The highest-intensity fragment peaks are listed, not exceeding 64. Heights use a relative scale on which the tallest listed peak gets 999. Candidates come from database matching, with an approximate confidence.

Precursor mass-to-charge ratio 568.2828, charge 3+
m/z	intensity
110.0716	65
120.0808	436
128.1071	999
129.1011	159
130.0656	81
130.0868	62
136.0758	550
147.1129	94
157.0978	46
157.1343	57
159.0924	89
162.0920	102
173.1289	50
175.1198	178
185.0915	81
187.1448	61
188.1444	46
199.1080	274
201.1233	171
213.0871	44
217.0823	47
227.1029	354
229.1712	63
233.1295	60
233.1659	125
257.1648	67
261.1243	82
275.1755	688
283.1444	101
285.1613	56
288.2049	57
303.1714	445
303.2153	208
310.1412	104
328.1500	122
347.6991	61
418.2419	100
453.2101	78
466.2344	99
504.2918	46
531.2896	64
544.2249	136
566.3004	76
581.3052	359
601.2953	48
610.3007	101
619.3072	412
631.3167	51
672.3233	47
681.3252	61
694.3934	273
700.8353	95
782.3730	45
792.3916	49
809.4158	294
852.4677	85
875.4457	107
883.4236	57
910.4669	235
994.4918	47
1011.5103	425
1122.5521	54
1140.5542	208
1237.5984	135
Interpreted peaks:
ion	m/z
immonium F	120.0808
a1	128.1071
y1-H2O	129.1011
y1-NH3	130.0868
immonium Y	136.0758
y1	147.1129
PE-CO internal	199.1080
TD internal	217.0823
PE internal	227.1029
YP-CO internal	233.1295
YP internal	261.1243
a2	275.1755
b2-H2O	285.1613
b2	303.1714
y2	303.2153
PET-H2O internal	310.1412
PET internal	328.1500
y5^2	347.6991
y3	418.2419
b3	466.2344
PETTD internal	544.2249
y4	581.3052
y10-H2O^2	610.3007
y10^2	619.3072
y5	694.3934
y11^2	700.8353
y6-NH3	792.3916
y6	809.4158
y7	910.4669
y8-NH3	994.4918
y8	1011.5103
b9	1122.5521
y9	1140.5542
y10	1237.5984
Suggested sequence: [Acetyl]-IFYPETTDIYDRK [80%]

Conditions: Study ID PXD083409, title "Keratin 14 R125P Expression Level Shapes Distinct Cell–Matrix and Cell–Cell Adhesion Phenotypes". The sample was prepared from Homo sapiens. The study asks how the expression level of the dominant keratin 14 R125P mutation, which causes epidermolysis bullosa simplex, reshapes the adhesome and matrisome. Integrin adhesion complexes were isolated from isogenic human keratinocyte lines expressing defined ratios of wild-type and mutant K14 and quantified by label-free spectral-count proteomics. Sample conditions: material: integrin adhesion complexes from keratinocytes; time: 72 h culture; extract: DTBP-crosslinked integrin adhesion complex isolation, in-gel trypsin digestion. The sample was digested using trypsin. What were the spectra measured on? Q Exactive HF.